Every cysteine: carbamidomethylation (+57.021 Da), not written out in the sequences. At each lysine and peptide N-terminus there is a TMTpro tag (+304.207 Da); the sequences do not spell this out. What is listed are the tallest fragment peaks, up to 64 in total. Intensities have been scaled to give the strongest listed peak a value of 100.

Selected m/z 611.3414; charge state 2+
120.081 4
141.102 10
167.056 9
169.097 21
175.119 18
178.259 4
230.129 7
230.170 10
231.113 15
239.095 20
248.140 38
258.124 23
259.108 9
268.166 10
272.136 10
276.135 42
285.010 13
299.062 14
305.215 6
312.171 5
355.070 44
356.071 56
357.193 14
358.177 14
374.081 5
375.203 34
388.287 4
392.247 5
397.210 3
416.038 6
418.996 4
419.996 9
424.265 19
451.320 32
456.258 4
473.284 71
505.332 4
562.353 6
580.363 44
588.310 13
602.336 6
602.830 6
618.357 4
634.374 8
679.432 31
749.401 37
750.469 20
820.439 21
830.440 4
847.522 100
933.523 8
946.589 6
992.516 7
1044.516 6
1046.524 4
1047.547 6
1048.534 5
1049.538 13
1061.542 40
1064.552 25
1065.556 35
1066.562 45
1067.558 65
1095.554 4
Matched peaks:
- y1, 175.119
- y2-NH3, 272.136
- intact tag, 305.215
- b1, 392.247
- y4-NH3, 456.258
- y4, 473.284
- b2, 505.332
- y5, 588.310
- precursor-H2O++, 602.336
- precursor-NH3++, 602.830
- b3, 634.374
- b4, 749.401
- b5, 820.439
- y7, 830.440
- b6, 933.523
Sequence: SLEDALNR - 99%
Modifications: only the fixed ones | Mass error: -0.3 ppm | Matched intensity: 19% | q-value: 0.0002 | Protein: MICOS complex subunit Mic60 (Immt, Q8CAQ8) | Residues: 222-229 | Species: Mus musculus | Precursor neutral mass: 1220.668 Da | Residues whose order the peaks leave open: none

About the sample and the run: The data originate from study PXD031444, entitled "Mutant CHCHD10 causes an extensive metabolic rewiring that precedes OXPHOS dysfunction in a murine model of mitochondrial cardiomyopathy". The sample derives from Mus musculus. Sample conditions: material: heart. The proteins underwent trypsin digestion. Note that the data were acquired on Orbitrap Fusion Lumos with HCD fragmentation.